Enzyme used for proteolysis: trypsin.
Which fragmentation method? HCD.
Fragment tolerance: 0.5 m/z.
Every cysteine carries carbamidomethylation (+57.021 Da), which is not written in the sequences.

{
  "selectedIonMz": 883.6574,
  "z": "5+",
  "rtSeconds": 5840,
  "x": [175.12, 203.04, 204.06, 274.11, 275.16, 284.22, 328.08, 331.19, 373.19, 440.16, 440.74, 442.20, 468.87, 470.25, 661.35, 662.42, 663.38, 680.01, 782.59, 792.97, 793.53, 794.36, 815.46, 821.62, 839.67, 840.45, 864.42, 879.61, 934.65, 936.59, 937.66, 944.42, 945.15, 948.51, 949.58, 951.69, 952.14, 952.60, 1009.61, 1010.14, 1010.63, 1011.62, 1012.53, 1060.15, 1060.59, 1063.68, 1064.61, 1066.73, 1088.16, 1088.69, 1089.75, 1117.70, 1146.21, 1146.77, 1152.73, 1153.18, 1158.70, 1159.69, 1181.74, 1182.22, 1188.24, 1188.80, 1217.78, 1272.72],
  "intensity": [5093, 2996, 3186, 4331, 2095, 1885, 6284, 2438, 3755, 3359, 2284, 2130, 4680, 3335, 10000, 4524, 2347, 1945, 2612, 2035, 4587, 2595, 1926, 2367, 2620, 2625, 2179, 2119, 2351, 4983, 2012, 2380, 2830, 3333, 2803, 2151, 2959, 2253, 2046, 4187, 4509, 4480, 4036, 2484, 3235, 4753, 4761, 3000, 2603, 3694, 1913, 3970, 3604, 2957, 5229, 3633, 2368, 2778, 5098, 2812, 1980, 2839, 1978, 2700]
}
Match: none found